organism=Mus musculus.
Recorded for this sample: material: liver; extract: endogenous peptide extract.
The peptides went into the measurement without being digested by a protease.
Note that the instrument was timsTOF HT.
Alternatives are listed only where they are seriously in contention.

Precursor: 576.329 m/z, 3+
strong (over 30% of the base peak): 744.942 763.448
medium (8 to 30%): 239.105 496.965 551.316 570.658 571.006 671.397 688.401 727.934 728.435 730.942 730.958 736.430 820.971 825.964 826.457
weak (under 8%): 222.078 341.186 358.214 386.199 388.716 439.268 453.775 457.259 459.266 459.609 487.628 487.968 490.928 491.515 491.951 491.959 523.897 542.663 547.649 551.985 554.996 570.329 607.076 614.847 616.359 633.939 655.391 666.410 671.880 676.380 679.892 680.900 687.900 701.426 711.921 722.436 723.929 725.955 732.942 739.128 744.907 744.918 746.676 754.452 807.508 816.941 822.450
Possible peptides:
1) SNAILRHLGRSLGLYG [0.99]
PTMs: none | Molecular formula: C76H127N25O21 | Share of listed intensity explained: 57% | Backbone bonds with an ion: 9 of 15
Labelled peaks:
- y2 +YG, 239.105
- y8, 822.450
- y11^2 +RHL, 614.847
- y12^2 +L, 671.397
- y13^2 +I, 727.934
- y14^2 +A, 763.448
- b4, 386.199
- b6 +LR, 655.391
- b13^2, 688.401
- b14^2 +L, 744.942
- b15^2 +Y, 826.457
- y9-18^2, 459.266
- y14-18^2, 754.452
- b10-17^2, 551.316
- b13-17^2, 679.892
- b14-17^2, 736.430
- precursor-18^3, 570.329
- precursor-17^3, 570.658
- y13^2 13C, 728.435